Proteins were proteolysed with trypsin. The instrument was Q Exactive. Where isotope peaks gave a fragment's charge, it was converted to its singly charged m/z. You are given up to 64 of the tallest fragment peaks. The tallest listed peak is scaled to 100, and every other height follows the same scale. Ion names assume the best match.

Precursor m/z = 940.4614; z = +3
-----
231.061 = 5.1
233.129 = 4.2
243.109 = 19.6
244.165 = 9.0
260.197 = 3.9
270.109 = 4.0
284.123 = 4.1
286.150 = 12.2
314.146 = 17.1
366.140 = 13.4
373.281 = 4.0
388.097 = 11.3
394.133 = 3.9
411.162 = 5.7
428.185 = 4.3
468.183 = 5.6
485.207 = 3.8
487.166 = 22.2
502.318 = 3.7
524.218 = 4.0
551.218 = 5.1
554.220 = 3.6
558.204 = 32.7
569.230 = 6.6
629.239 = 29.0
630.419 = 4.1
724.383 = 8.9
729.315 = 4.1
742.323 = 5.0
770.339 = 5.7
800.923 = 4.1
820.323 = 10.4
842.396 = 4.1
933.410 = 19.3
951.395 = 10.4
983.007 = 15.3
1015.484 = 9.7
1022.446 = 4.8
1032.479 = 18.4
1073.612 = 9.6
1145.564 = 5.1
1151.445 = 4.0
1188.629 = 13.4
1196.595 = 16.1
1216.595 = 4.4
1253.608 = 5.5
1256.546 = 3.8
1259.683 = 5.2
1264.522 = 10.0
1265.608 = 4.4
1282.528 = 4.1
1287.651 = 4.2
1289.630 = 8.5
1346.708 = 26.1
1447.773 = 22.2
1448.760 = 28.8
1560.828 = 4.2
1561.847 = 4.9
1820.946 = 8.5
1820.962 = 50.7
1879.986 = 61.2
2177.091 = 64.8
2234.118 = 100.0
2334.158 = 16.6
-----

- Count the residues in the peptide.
  28 residues in total.

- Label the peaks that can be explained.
  260.197,y2 +LK
373.281,y3 +L
502.318,y4 +E
630.419,y5 +K
1073.612,y9
1188.629,y10 +D
1259.683,y11 +A
1346.708,y12 +S
1447.773,y13 +T
724.383,y13^2+
1560.828,y14 +I
1820.962,y16 +PY
983.007,y18^2+ +GS
2177.091,y20 +PD
2234.118,y21 +G
1196.595,y23^2+ +GT
1253.608,y24^2+ +N
243.109,b3 +GAN
314.146,b4 +A
428.185,b5 +N
485.207,b6 +G
411.162,b5-NH3
468.183,b6-NH3
569.230,b7-NH3
286.150,a4
270.109,internal GPD

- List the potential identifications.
  GANANGTGPDGSPYITSADNSEIKELLK (confidence 0.99)